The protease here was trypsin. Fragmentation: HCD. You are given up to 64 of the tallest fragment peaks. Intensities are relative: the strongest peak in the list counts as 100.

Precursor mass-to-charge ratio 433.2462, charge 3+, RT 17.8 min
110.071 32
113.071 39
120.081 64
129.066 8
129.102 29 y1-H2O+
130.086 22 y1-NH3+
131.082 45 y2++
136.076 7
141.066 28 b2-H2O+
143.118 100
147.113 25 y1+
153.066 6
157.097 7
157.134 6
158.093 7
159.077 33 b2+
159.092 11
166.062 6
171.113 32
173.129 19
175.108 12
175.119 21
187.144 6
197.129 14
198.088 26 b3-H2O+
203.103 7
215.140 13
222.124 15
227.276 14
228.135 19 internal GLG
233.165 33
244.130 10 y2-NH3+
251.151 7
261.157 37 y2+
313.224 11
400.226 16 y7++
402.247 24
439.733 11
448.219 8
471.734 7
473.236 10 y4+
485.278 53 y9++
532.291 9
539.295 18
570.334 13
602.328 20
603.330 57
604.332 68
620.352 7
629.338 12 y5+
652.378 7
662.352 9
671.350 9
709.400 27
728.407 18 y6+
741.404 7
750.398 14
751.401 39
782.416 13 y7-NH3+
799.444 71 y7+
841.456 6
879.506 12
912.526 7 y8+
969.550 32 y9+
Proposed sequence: GTGLGIAVRPDNK (0.99)
Mods: none
Calculated mass: 1296.7150 Da
Mass error: +1.4 ppm
Bonds covered: 9 of 12
Measured neutral mass: 1296.717 Da
Specificity: one end was not made by the enzyme
Stretches of unproven order: G1-T2, G3-L4, P10-D11